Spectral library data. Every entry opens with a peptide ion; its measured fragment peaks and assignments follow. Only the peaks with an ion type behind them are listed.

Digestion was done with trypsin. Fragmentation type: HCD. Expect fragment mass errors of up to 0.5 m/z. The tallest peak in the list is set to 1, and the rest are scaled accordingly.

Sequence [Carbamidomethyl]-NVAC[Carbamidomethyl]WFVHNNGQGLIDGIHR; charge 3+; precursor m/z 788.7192
144.08 | 0.239 (a1)
172.03 | 0.235 (b1)
175.07 | 0.175 (y1)
243.12 | 1.000 (a2)
271.13 | 0.275 (b2)
312.24 | 0.142 (y2)
465.20 | 0.179 (y4-NH3)
482.24 | 0.612 (y4)
483.42 | 0.142 (y4 iso1)
597.32 | 0.167 (y5)
710.26 | 0.243 (y6)
835.41 | 0.174 (b6)
880.45 | 0.198 (y8)
1011.93 | 0.200 (y17^2)
1047.56 | 0.188 (y18^2 or y10-H2O)
1065.61 | 0.183 (y10)
1179.63 | 0.373 (y11)
1276.64 | 0.299 (y12-NH3)
1293.60 | 0.416 (y12)
1430.62 | 0.346 (y13)
Certainty: 90%